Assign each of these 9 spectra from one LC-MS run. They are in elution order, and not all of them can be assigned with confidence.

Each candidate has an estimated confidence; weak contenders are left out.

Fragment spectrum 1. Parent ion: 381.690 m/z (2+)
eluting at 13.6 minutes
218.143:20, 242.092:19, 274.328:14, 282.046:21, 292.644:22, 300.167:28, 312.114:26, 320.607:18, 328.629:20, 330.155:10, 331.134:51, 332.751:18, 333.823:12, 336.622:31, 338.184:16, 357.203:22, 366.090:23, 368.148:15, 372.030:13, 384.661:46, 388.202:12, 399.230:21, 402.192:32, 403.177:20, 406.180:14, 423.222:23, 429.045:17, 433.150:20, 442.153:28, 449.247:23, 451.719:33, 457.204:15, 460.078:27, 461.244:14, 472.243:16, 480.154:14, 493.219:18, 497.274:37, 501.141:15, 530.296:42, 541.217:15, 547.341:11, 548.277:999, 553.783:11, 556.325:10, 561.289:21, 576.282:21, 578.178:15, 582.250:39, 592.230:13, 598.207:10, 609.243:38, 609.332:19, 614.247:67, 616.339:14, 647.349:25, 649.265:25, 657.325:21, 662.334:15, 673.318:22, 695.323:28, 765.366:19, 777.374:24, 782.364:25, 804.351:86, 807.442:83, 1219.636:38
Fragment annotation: none made
Match: unidentified

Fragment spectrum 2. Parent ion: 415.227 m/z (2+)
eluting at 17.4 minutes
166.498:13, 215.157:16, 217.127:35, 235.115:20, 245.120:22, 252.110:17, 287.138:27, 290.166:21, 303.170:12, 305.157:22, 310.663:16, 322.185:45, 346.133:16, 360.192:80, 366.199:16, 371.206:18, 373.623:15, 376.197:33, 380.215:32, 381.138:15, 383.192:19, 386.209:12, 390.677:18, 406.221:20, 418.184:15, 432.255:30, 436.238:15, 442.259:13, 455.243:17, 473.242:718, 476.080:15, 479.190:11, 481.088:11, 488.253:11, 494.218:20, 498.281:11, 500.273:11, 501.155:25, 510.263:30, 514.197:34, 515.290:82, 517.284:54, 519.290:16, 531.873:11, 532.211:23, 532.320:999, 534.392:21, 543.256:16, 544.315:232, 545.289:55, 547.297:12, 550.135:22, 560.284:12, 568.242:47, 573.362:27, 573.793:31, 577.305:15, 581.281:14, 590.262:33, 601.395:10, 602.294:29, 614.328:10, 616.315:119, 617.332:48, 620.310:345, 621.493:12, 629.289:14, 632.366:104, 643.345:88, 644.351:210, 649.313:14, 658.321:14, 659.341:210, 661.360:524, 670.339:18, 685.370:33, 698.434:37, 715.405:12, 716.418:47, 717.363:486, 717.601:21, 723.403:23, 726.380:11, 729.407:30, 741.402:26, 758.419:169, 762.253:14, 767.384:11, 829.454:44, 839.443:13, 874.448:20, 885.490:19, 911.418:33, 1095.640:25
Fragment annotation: {"322.185": "y2 +FR", "532.320": "y4 +PI", "661.360": "y5 +E", "758.419": "y6 +P", "305.157": "y2-NH3", "515.290": "y4-NH3", "643.345": "y5-H2O", "644.351": "y5-NH3", "741.402": "y6-NH3", "371.206": "y6-NH3^2", "406.221": "prec-H2O^2", "829.454": "prec"}
Match: APEPIFR
Posterior probability: 0.60

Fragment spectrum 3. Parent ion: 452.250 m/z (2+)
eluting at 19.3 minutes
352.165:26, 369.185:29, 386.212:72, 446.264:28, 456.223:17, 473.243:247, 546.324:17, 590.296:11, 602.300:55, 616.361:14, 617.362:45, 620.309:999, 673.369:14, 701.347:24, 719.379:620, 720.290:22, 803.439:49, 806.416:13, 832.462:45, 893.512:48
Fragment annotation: {"620.309": "y5", "719.379": "y6 +V", "832.462": "y7 +I", "602.300": "y5-H2O"}
Match: AIVEAC[Carbamidomethyl]IK
Posterior probability: 0.75

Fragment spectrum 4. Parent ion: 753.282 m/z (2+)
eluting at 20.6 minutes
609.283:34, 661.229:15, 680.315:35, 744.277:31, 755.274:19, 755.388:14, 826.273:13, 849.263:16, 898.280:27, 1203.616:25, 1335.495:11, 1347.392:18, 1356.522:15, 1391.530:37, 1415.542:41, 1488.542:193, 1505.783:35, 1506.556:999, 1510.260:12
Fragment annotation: none made
Match: unassigned

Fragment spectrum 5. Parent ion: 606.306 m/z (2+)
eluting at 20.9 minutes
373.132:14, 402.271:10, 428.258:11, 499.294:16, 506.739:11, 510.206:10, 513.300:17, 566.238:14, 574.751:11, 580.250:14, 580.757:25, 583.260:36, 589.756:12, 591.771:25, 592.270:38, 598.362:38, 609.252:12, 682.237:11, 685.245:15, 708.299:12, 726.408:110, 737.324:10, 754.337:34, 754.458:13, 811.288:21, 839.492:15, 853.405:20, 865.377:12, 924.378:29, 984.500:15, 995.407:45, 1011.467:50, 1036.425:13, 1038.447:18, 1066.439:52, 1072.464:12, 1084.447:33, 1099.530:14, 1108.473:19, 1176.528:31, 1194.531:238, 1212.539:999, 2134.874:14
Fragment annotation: {"726.408": "y8", "839.492": "y9 +L", "373.132": "b3 +DEQ", "566.238": "b5-NH3"}
Match: DEQLPSAGPGLK
Posterior probability: 0.30

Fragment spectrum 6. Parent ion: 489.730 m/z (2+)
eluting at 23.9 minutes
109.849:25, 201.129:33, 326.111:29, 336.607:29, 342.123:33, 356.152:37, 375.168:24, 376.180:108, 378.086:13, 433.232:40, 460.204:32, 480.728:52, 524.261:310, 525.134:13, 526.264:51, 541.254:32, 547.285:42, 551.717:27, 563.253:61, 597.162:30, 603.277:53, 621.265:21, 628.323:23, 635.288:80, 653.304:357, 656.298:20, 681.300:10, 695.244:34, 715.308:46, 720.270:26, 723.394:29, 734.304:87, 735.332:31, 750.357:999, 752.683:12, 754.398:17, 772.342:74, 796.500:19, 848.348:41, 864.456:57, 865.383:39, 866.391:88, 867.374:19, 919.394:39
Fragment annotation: {"524.261": "y4", "653.304": "y5 +E", "750.357": "y6 +P", "865.383": "y7 +D", "635.288": "y5-H2O", "848.348": "y7-NH3", "715.308": "b6-H2O", "480.728": "prec-H2O^2"}
Match: LDPEFMAR
Posterior probability: 0.50

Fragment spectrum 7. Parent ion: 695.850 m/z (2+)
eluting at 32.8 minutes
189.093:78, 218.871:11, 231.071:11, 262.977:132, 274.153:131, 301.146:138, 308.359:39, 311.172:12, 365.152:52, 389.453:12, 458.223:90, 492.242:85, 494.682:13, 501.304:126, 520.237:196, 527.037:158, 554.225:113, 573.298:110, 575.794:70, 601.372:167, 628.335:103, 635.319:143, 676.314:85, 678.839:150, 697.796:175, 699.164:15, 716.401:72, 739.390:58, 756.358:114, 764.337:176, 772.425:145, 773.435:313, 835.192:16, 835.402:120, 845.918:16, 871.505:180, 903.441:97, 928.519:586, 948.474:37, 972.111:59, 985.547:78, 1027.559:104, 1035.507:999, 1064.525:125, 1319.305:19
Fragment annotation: none made
Match: unassigned

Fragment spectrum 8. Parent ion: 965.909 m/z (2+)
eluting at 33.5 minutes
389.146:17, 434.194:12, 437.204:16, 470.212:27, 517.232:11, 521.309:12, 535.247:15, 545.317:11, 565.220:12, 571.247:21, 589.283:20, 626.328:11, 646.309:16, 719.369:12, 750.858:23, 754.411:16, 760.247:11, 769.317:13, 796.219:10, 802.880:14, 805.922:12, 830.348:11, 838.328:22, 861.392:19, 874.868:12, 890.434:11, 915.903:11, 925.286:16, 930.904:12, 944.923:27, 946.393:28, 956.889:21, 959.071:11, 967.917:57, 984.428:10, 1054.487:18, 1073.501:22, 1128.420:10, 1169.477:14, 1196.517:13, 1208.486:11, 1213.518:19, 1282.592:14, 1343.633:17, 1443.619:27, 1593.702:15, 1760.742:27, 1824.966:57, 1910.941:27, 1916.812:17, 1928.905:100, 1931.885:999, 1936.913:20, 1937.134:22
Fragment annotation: {"589.283": "y5", "646.309": "y6 +G", "890.434": "y8 +ML", "1213.518": "y10 +C[Carbamidomethyl]Y", "1443.619": "y12 +TE", "389.146": "b3 +WDS", "437.204": "y8-NH3^2", "1196.517": "y10-NH3", "470.212": "b4-H2O", "571.247": "b5-H2O", "956.889": "prec-H2O^2"}
Match: WDSVTEC[Carbamidomethyl]YMLGGEDIR
Posterior probability: 0.90
Molecular formula: C82H123N21O29S2
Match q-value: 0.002

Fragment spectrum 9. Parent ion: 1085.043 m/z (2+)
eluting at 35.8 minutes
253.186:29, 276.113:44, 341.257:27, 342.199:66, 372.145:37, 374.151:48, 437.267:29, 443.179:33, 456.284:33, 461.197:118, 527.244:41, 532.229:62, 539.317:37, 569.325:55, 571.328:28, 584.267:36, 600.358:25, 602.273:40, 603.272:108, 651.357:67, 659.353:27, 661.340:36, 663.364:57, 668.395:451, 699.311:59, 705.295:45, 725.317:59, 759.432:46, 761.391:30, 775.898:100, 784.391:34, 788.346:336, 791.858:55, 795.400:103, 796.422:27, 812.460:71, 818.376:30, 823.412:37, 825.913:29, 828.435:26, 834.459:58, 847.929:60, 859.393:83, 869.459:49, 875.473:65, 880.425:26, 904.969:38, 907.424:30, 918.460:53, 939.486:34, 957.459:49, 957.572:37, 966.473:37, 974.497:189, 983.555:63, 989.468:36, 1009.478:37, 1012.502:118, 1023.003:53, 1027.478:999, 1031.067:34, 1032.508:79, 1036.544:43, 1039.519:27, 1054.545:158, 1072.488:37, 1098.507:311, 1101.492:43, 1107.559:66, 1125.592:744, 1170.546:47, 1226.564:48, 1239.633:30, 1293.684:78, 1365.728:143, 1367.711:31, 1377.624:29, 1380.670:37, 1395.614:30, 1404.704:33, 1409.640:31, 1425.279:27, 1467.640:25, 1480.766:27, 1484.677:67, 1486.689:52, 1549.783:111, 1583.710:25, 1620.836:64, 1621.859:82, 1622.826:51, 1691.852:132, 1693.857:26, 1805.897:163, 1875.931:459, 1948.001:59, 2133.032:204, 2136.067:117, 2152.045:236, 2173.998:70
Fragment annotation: none made
Match: not identified

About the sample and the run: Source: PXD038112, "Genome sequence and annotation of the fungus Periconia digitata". The origin of the sample is Periconia digitata. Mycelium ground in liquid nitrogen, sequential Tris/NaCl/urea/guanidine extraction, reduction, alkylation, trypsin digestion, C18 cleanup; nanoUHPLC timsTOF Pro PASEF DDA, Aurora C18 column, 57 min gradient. Recorded for this sample: strain: Y3 (CNCM I-4278); material: mycelium. Protease: trypsin. Note that the instrument was timsTOF Pro.